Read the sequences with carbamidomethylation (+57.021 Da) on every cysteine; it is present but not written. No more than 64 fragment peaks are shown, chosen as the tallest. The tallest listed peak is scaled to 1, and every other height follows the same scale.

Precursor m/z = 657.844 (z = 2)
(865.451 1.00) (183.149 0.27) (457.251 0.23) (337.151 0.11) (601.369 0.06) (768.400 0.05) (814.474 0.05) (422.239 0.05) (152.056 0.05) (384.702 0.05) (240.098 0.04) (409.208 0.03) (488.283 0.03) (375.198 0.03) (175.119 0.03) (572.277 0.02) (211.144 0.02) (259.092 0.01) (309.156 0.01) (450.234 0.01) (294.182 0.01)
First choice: [-17.0265]-QQPIPPVDPNAR
Probability: 0.99
Alternatives: none in contention
Chemical formula: C58H91N17O18
Theoretical neutral mass: 1313.6728 Da
Share of listed intensity explained: 89%
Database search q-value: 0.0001
Protein match: Coatomer subunit alpha (copa-1, Q9N4H7)
Residues: 786-797
Species: Caenorhabditis elegans
Order not fixed by the main ion series: Q1-Q2, P6-V7, P9-A11
Peak identities: y(1)+ +R (175.119), y(4)+ +PNA (457.251), y(5)+ +D (572.277), y(7)+ +PV (768.400), y(7)++ (384.702), y(8)+ +P (865.451), b(2)+ +[-17.0265]-QQ (240.098), b(3)+ +P (337.151), b(4)+ +I (450.234), a(3)+ (309.156), a(4)+ (422.239), internal PI-CO (183.149), internal PI (211.144), internal PPV (294.182), internal PPVD (409.208)

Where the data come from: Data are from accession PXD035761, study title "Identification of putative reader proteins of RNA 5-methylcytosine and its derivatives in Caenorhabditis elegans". The sample was obtained from Caenorhabditis elegans. The protease used was trypsin. The peptides were measured on Q Exactive. Multiply charged fragments may be listed at their singly charged m/z, since the data were charge-deconvoluted.